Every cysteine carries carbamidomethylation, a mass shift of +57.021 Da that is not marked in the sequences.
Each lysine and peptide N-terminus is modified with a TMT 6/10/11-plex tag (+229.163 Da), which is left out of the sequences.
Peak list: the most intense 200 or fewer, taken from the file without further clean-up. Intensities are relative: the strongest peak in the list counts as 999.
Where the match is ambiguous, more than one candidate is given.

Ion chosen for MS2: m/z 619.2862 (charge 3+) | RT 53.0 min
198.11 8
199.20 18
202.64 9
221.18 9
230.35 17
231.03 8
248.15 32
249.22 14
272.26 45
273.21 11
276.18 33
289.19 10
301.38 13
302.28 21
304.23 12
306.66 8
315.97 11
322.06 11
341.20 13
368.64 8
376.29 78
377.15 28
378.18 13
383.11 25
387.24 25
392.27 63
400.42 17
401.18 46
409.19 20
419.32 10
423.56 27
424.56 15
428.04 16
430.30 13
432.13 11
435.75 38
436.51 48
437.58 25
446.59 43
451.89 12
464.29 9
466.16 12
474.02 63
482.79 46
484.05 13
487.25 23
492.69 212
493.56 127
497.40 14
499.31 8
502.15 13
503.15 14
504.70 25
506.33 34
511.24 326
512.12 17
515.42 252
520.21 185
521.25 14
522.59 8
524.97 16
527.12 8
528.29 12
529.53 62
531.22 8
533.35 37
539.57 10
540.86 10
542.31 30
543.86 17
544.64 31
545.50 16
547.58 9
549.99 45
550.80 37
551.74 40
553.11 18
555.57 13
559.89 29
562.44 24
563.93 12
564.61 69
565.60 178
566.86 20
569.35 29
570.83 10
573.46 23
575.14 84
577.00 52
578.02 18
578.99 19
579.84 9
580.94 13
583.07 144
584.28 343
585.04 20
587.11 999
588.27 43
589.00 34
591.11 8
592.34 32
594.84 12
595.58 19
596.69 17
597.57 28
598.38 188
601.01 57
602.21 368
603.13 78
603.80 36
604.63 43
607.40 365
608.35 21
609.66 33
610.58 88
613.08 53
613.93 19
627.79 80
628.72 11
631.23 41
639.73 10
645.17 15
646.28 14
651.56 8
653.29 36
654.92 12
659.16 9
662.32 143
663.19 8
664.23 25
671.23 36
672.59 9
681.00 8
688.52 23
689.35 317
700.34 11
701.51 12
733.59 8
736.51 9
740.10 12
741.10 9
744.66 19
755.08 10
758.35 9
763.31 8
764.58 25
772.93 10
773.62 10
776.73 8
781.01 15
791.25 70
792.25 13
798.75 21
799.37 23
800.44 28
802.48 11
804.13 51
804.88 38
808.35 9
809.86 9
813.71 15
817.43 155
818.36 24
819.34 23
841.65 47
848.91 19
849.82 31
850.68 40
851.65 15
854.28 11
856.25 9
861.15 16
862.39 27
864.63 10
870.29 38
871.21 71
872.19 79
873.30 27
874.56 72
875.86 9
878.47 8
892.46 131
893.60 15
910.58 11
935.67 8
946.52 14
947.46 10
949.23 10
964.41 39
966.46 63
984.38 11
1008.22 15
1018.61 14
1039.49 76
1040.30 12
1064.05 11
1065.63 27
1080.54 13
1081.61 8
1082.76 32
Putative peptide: AADGSCTFQSSPNER
Match confidence: secure, 99%
Next best: none
PTMs: only the fixed ones | Formula: C72[13C]4H119N22[15N]O29S | Calculated mass: 1854.8369 Da | Explained intensity: 29% | From protein: Fascin-like domain-containing protein (PAPYR_8497, A0ABQ8UF56) | Location: 286-300 | Protein's organism: Paratrimastix pyriformis | Measured neutral mass: 1854.837 Da | Termini: one end was not made by the enzyme | Order taken from the database: A1-D3, G4-T7, P12-R15
Peaks accounted for:
y4 515.42
y5 602.21
y6 689.35
y7 817.43
y8 964.41
y8++ 482.79
b3 487.25
b7 892.46
b8 1039.49
b8++ 520.21
b9++ 584.28
b10++ 627.79
b8-H2O++ 511.24
b11-H2O++ 662.32
y5 isotope 603.13
y7 isotope 818.36
b7 isotope 893.60
b8 isotope 1040.30

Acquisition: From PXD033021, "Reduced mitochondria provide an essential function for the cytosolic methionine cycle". Organism of origin: Paratrimastix pyriformis. Differential centrifugation fractions (9 pellets plus cytosol); SP3 trypsin digestion; TMT10plex labelling; pooled and high-pH reversed-phase fractionated into 8 fractions; nanoLC on 50 cm EASY-Spray column, Orbitrap Fusion SPS-MS3. Sample details: material: cells; tmt channels: differential centrifugation subcellular fractions (LOPIT). The protein sample was treated with trypsin for digestion. Acquisition details: instrument Orbitrap Fusion, fragmentation CID. Expect fragment mass errors of up to 0.5 m/z.